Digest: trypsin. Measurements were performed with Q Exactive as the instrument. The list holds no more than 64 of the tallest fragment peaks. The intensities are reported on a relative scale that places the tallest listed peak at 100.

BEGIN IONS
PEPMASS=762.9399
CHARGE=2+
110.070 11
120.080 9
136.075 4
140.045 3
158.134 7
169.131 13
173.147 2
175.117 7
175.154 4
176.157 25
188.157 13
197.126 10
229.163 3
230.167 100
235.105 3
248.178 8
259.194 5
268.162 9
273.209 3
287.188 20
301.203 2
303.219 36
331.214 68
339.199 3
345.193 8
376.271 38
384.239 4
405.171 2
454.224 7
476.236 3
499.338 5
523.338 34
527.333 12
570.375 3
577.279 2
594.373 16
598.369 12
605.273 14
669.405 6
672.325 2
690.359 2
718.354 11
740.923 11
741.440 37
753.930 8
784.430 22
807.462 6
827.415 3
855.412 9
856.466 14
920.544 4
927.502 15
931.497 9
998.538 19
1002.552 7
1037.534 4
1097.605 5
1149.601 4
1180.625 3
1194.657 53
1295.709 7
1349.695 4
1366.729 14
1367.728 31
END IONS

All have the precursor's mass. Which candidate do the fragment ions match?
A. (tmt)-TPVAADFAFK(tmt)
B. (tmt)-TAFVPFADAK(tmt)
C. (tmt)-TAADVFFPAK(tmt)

A.

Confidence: 0.99
Fragment ions: y1 376.271, y2 523.338, y3 594.373, y4 741.440, y5 856.466, y6 927.502, y7 998.538, y8 1097.605, y9 1194.657, b1 331.214, b3 527.333, b4 598.369, b5 669.405, b6 784.430, b7 931.497, b9 1149.601, a1 303.219, a3 499.338, a4 570.375, precursor-H2O++ 753.930, PV-CO internal 169.131, PV internal 197.126, PVA internal 268.162, PVAA internal 339.199, AADF internal 405.171, PVAAD internal 454.224, imm F 120.080, intact tag 230.167